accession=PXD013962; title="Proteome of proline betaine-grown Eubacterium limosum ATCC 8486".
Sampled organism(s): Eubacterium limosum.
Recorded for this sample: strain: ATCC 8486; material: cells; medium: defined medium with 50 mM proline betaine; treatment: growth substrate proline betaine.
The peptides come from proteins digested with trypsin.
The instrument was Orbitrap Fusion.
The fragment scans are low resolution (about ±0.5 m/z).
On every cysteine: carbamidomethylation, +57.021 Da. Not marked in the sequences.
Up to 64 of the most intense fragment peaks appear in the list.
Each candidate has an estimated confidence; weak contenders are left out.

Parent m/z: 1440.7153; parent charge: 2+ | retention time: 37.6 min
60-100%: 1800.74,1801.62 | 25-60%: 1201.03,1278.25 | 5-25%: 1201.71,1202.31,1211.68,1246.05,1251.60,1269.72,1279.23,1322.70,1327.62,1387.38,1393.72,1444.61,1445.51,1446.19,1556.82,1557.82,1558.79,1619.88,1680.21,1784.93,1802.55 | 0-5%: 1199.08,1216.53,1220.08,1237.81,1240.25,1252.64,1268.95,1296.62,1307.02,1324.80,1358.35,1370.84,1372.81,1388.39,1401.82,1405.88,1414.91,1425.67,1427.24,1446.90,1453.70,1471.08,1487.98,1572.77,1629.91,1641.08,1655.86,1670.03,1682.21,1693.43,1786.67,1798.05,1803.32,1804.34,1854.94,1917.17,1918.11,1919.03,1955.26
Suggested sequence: ILVPM[+15.9949]INEGIEVYAAGTASAADIDTAMK (0.90)
Monoisotopic mass: 2879.4296 Da | Explained intensity: 22% | Cleavages seen: 7 of 27 | Residues whose order the peaks leave open: I1-V3, P4-I10, G16-K28
Interpreted peaks: y13 1251.60, y13 iso1 1252.64, y25 2+ 1278.25, y14 1322.70, b12 1324.80, y15 1393.72, b13 1487.98, y16 1556.82, y16 iso1 1557.82, b15 1629.91, y17 1655.86, y18 1784.93